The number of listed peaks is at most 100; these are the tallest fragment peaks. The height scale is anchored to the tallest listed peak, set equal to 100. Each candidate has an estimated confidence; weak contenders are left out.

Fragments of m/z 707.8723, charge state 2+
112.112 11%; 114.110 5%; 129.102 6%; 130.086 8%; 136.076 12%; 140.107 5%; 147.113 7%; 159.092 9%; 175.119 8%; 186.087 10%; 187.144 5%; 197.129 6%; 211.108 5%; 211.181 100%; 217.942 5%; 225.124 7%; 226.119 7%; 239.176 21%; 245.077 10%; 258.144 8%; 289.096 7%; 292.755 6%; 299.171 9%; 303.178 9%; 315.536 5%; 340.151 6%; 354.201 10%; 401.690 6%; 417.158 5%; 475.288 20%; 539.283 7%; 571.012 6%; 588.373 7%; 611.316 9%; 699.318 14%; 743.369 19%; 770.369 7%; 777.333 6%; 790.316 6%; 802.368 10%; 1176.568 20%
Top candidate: [Delta:H(2)C(2)]-LVDGQC[Carbamidomethyl]QISLQK
Confidence: 85%
Theoretical neutral mass: 1413.7286 Da
Error: +1.0 ppm
Explained intensity: 59%
Backbone bonds with an ion: 8 of 11
Order not fixed by the main ion series: G4-Q5, S9-Q11
Interpreted peaks:
112.112	a1
129.102	y1-H2O
130.086	y1-NH3
140.107	b1
147.113	y1
186.087	int. GQ
211.181	a2
239.176	b2
258.144	y2-NH3
289.096	int. QC[Carbamidomethyl]
354.201	b3
417.158	int. QC[Carbamidomethyl]Q
475.288	y4
539.283	b5
588.373	y5
699.318	b6
1176.568	y10

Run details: The peptides result from digestion with trypsin. Measured on Q Exactive.